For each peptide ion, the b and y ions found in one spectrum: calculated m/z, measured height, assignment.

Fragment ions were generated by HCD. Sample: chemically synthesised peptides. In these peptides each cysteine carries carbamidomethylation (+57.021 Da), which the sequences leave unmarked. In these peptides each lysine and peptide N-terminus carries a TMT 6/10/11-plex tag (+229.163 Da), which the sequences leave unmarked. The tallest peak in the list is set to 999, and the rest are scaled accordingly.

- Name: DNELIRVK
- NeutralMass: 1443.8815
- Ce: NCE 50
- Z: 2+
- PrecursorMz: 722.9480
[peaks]
345.197   529 <b(1)>
376.276   539 <y(1)>
429.310   40 <y(5)++>
459.240   340 <b(2)>
475.344   170 <y(2)>
588.283   999 <b(3)>
631.445   30 <y(3)>
701.367   509 <b(4)>
814.451   160 <b(5)>
857.613   40 <y(5)>
1100.699   70 <y(7)>
$$$$

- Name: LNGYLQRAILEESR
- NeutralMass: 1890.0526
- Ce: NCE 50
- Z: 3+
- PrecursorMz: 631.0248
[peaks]
175.119   759 <y(1)>
262.151   999 <y(2)>
343.254   539 <b(1)>
391.194   210 <y(3)>
457.297   460 <b(2)>
514.319   899 <b(3)>
520.236   110 <y(4)>
537.817   190 <b(7)++>
573.335   90 <b(8)++>
629.877   40 <b(9)++>
633.320   170 <y(5)>
677.382   589 <b(4)>
686.419   20 <b(10)++>
689.378   20 <y(11)++>
746.404   130 <y(6)>
790.466   190 <b(5)>
817.441   210 <y(7)>
918.525   110 <b(6)>
1074.626   40 <b(7)>
$$$$

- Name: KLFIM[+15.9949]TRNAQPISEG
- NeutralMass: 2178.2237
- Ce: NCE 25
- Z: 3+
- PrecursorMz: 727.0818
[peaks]
205.082   66 <y(2)>
292.114   329 <y(3)>
294.218   44 <b(1)++>
350.760   66 <b(2)++>
424.294   143 <b(3)++>
480.836   66 <b(4)++>
502.251   505 <y(5)>
554.354   44 <b(5)++>
604.878   22 <b(6)++>
682.928   22 <b(7)++>
775.468   88 <b(9)++>
839.497   999 <b(10)++>
888.024   22 <b(11)++>
944.566   483 <b(12)++>
988.082   143 <b(13)++>
1072.538   22 <y(10)>
1219.574   22 <y(11)>
$$$$

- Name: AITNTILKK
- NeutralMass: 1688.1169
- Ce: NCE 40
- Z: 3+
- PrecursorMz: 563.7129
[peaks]
301.207   999 <b(1)>
367.270   90 <y(2)++>
376.276   839 <y(1)>
414.291   519 <b(2)>
423.812   180 <y(3)++>
480.355   100 <y(4)++>
515.339   240 <b(3)>
530.878   110 <y(5)++>
587.900   140 <y(6)++>
629.382   330 <b(4)>
638.424   410 <y(7)++>
657.431   120 <b(8)++>
694.966   220 <y(8)++>
730.430   470 <b(5)>
733.534   220 <y(2)>
843.514   200 <b(6)>
846.618   280 <y(3)>
956.598   170 <b(7)>
959.702   90 <y(4)>
1060.749   70 <y(5)>
1174.792   70 <y(6)>
1275.840   50 <y(7)>
$$$$

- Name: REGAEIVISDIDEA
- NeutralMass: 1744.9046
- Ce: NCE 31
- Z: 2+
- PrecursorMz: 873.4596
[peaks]
219.098   20 <y(2)>
334.124   40 <y(3)>
447.209   10 <y(4)>
492.787   190 <b(7)++>
549.329   190 <b(8)++>
592.845   70 <b(9)++>
649.268   10 <y(6)>
650.359   999 <b(10)++>
706.901   120 <b(11)++>
762.352   10 <y(7)>
764.414   609 <b(12)++>
772.415   60 <b(5)>
828.936   200 <b(13)++>
885.499   50 <b(6)>
984.568   90 <b(7)>
1097.652   70 <b(8)>
1184.684   20 <b(9)>
1299.711   90 <b(10)>
1412.795   10 <b(11)>
1527.822   20 <b(12)>
$$$$

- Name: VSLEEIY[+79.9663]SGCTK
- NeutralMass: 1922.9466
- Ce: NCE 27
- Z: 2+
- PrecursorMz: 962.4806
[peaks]
329.239   999 <b(1)>
376.276   719 <y(1)>
416.271   320 <b(2)>
477.323   190 <y(2)>
529.355   450 <b(3)>
658.397   679 <b(4)>
694.376   260 <y(4)>
781.408   350 <y(5)>
787.440   539 <b(5)>
900.524   450 <b(6)>
1024.437   500 <y(6)>
1137.521   250 <y(7)>
1143.554   170 <b(7)>
1230.586   120 <b(8)>
1266.564   130 <y(8)>
1395.606   180 <y(9)>
1595.723   320 <y(11)>
$$$$

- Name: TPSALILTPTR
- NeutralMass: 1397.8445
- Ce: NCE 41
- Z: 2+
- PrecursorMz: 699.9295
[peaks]
175.119   599 <y(1)>
276.167   30 <y(2)>
331.218   889 <b(1)>
373.219   360 <y(3)>
474.267   150 <y(4)>
515.303   120 <b(3)>
586.340   629 <b(4)>
587.351   270 <y(5)>
699.424   999 <b(5)>
700.435   569 <y(6)>
812.508   450 <b(6)>
813.519   200 <y(7)>
884.556   110 <y(8)>
925.592   130 <b(7)>
971.588   150 <y(9)>
1026.640   50 <b(8)>
1068.641   839 <y(10)>
$$$$

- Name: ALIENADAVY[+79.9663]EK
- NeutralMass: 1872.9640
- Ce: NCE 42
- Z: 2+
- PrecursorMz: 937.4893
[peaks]
301.207   999 <b(1)>
376.276   390 <y(1)>
414.291   959 <b(2)>
505.318   150 <y(2)>
527.375   330 <b(3)>
656.418   240 <b(4)>
748.348   140 <y(3)>
770.461   140 <b(5)>
841.498   50 <b(6)>
847.416   50 <y(4)>
918.453   110 <y(5)>
956.525   220 <b(7)>
1027.562   90 <b(8)>
1033.480   30 <y(6)>
1104.518   20 <y(7)>
1126.631   50 <b(9)>
$$$$

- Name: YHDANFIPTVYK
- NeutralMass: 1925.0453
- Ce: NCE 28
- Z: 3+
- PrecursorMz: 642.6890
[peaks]
323.163   20 <b(3)++>
358.682   40 <b(4)++>
376.276   80 <y(1)>
415.703   639 <b(5)++>
418.758   420 <y(5)++>
489.238   999 <b(6)++>
539.339   250 <y(2)>
545.780   150 <b(7)++>
638.407   120 <y(3)>
645.319   30 <b(3)>
716.357   30 <b(4)>
739.455   80 <y(4)>
830.399   60 <b(5)>
836.508   859 <y(5)>
977.468   120 <b(6)>
1090.552   180 <b(7)>
$$$$

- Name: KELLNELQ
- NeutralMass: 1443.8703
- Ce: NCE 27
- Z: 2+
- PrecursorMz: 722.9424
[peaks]
147.076   100 <y(1)>
260.160   70 <y(2)>
471.823   70 <b(4)++>
503.246   10 <y(4)>
528.845   80 <b(5)++>
587.428   20 <b(1)>
593.366   629 <b(6)++>
649.908   999 <b(7)++>
716.471   30 <b(2)>
829.555   20 <b(3)>
942.639   30 <b(4)>
1056.682   20 <b(5)>
1185.724   40 <b(6)>
1298.808   40 <b(7)>
$$$$